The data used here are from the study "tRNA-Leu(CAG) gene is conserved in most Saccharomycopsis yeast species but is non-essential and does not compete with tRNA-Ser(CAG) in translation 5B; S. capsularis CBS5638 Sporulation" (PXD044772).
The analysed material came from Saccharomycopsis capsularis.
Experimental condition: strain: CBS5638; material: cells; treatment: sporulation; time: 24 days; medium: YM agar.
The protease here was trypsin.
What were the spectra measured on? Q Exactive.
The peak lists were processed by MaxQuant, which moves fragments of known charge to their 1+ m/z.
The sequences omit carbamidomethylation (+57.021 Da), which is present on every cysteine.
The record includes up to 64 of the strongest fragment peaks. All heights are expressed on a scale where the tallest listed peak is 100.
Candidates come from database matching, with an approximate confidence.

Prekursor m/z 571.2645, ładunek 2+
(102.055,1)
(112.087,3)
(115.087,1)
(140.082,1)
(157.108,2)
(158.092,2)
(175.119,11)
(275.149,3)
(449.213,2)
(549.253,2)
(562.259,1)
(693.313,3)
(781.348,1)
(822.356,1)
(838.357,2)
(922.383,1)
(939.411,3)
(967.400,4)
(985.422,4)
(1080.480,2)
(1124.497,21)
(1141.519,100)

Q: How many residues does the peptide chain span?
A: 10 residues in total.

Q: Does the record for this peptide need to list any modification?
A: No, none to report.

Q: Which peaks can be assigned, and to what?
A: 175.119 = y1+, 693.313 = y7+, 822.356 = y8+, 985.422 = y9+, 449.213 = b3+, 781.348 = b7+, 838.357 = b8+, 967.400 = b9+, 157.108 = y1-H2O+, 158.092 = y1-NH3+, 939.411 = a9+, 562.259 = prec-H2O++, 1141.519 = prec+, 102.055 = imm E, 112.087 = imm R-NH3

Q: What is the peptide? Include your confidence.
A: RYESTSGGER, 99%

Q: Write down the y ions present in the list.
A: y1, y7, y8 and y9.

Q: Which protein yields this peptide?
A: 26S proteasome regulatory subunit 4 homolog (DASC09_026960, A0AAV5QLB6, Saccharomycopsis crataegensis), residues 293 to 302.